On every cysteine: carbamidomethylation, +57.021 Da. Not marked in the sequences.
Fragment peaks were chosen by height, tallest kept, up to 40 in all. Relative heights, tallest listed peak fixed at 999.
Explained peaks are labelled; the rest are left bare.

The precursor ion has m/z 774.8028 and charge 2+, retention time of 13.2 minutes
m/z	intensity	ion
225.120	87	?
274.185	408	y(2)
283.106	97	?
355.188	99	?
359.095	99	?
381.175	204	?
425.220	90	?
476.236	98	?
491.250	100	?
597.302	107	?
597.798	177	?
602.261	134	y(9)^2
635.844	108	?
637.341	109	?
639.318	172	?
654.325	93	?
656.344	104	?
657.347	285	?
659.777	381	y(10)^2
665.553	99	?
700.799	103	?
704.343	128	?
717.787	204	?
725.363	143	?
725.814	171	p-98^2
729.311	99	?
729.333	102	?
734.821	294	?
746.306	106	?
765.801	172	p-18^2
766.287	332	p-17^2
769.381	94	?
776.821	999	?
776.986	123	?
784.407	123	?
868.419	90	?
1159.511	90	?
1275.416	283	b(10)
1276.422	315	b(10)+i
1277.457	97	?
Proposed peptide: DDDRY[Phospho]EQASDVR
Confidence: highly likely, 85%
Mods: phosphorylation on Y5
Chemical formula: C58H90N19O29P
Calculated monoisotopic mass: 1547.5889 Da
Error: +1.4 ppm
Explained intensity: 31%
Cleavages seen: 3 of 11
Protein: Transcription initiation factor TFIID subunit 4 (TAF4, O00268)
Residues: 930-941
Taxon: Homo sapiens
Precursor neutral mass: 1547.591 Da

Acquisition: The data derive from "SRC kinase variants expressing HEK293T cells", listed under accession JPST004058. Species: Homo sapiens. Sample details: strain: HEK293T; material: cell lysate; extract: TiO2 phosphopeptide enrichment. The sample was digested using trypsin.